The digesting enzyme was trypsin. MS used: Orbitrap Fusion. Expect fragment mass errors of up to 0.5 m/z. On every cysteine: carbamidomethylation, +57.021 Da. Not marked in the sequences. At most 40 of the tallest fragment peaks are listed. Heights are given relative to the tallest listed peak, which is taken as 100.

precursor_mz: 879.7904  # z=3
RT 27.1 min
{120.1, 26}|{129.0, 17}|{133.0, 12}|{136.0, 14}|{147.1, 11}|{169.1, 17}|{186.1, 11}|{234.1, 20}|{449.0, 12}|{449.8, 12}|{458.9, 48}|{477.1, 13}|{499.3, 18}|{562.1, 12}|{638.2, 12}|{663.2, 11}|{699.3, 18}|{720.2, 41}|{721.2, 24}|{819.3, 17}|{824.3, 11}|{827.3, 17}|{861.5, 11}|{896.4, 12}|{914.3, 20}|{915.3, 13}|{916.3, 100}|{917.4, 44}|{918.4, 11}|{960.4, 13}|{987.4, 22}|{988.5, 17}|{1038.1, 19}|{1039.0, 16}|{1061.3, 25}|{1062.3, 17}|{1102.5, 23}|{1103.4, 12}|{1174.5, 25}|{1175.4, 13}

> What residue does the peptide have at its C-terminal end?
K, lysine.

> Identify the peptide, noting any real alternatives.
1. KGTVISLQSFLCNSDAPVGTTQVSK: 99%

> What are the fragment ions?
120.1: immonium F, 129.0: y1-H2O, 147.1: y1, 186.1: b2, 234.1: y2, 458.9: y9^2, 499.3: b5, 562.1: y5, 663.2: y6, 699.3: b7, 720.2: y7, 721.2: y7 13C, 819.3: y8, 827.3: b8, 861.5: b16^2, 896.4: b9-H2O, 914.3: b9, 915.3: b9 13C, 916.3: y9, 917.4: y9 13C, 987.4: y10, 988.5: y10 13C, 1102.5: y11, 1103.4: y11 13C, 1174.5: b11, 1175.4: b11 13C